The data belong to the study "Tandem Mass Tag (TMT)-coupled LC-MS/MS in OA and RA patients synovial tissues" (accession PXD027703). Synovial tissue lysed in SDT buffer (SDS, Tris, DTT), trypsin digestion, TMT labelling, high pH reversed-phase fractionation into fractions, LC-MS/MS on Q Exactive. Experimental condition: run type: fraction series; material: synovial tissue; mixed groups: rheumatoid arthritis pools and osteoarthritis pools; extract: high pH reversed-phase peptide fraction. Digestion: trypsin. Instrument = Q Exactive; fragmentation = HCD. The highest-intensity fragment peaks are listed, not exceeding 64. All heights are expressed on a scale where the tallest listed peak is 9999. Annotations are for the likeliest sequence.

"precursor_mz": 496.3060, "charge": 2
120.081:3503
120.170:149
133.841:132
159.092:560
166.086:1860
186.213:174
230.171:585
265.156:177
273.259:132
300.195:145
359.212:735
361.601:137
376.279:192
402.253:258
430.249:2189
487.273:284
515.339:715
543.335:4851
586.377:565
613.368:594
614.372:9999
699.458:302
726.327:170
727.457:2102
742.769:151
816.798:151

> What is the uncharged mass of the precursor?
In daltons, 990.597, from (m/z − 1.00728) × 2.

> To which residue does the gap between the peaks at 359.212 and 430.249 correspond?
The match is alanine (A): gap 71.037, residue mass 71.037.

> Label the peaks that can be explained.
166.086 = y(1); 265.156 = y(2); 359.212 = b(1); 430.249 = b(2); 543.335 = b(3); 614.372 = b(4); 727.457 = b(5); 402.253 = a(2); 515.339 = a(3); 586.377 = a(4); 699.458 = a(5); 120.081 = immonium F; 230.171 = tag ion

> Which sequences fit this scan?
1) (tmt)-EALAIVF (0.99)

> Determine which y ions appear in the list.
y1 and y2.